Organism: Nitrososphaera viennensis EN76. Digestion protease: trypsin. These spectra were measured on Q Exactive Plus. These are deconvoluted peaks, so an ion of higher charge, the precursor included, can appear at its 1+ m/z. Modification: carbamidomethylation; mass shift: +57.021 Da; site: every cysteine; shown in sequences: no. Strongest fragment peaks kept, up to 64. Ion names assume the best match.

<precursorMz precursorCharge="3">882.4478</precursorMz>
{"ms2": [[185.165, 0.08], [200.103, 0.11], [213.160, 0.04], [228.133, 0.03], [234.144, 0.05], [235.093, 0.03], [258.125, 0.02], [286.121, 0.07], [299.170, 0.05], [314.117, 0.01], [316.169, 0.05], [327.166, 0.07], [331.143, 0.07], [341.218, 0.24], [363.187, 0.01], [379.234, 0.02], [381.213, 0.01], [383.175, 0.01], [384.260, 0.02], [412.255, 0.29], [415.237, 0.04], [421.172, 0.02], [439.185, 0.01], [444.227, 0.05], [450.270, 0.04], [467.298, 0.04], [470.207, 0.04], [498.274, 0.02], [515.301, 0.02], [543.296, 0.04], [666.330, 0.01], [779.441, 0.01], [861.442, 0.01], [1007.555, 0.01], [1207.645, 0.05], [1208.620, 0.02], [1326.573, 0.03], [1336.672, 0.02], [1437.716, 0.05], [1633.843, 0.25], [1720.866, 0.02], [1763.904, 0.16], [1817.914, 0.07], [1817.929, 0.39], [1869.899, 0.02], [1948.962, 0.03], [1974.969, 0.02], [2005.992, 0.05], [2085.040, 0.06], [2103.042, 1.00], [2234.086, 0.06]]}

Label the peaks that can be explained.
234.144 [y2 +SK], 363.187 [y3 +E], 779.441 [y6 +RFL], 1007.555 [y8 +VE], 1336.672 [y11 +EAE], 1437.716 [y12 +T], 1633.843 [y14 +PV], 1720.866 [y15 +S], 1817.929 [y16 +P], 1948.962 [y17 +M], 2005.992 [y18 +G], 2103.042 [y19 +P], 2234.086 [y20 +M], 213.160 [b2 +LV], 341.218 [b3 +Q], 412.255 [b4 +A], 543.296 [b5 +M], 1208.620 [b12], 2085.040 [y19-H2O], 185.165 [a2], 384.260 [a4], 515.301 [a5], 200.103 [internal-QA], 228.133 [internal-VQ], 286.121 [internal-MPG], 299.170 [internal-VQA], 331.143 [internal-QAM], 381.213 [internal-PSPV], 383.175 [internal-PGMP], 470.207 [internal-PGMPS]

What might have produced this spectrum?
LVQAMPGMPSPVTEAEVERFLESK, probability 99%

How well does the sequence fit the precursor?
The deviation from the calculated m/z of 882.4486 is -0.9 ppm.

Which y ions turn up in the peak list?
y2, y3, y6, y8, y11, y12, y14, y15, y16, y17, y18, y19 and y20.

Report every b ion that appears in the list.
b2, b3, b4, b5 and b12.